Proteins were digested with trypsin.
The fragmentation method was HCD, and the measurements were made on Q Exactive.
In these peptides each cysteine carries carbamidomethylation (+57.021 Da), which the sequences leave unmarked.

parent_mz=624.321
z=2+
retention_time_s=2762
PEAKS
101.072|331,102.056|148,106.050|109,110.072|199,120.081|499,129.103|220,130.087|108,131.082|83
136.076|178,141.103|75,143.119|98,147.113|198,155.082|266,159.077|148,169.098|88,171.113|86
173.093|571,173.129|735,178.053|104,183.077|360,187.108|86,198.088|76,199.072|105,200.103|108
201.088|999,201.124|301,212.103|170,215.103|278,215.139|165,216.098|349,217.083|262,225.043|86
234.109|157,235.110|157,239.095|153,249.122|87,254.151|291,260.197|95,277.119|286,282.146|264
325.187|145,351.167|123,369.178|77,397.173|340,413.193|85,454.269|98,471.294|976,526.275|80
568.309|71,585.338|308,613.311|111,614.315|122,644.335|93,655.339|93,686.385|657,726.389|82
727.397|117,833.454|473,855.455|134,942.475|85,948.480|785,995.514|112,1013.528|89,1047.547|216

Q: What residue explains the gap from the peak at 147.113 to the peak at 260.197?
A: A difference of 113.084 is observed; it matches leucine or isoleucine (L/I), residue mass 113.084.

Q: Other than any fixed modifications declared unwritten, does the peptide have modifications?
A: None.

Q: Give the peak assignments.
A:
147.113  y1 +K
260.197  y2 +L
471.294  y4 +PN
585.338  y5 +N
686.385  y6 +T
833.454  y7 +F
948.480  y8 +D
1047.547  y9 +V
201.088  b2 +EA
129.103  y1-H2O
130.087  y1-NH3
454.269  y4-NH3
568.309  y5-NH3
183.077  b2-H2O
282.146  b3-H2O
397.173  b4-H2O
102.056  a1
173.093  a2
143.119  internal AV-CO
171.113  internal AV
187.108  internal VD-CO
198.088  internal TN-H2O
212.103  internal NP
215.103  internal VD
216.098  internal TN
249.122  internal FT
325.187  internal PNL
120.081  imm(F)

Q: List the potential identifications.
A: EAVDFTNPNLK
P(correct): 99%
Also possible: -

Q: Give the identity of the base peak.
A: Peak at m/z 201.088, assigned b2: the first 2 residues (EA), charge 1+.

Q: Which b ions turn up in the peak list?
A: b2.

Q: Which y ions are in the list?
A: y1, y2, y4, y5, y6, y7, y8 and y9.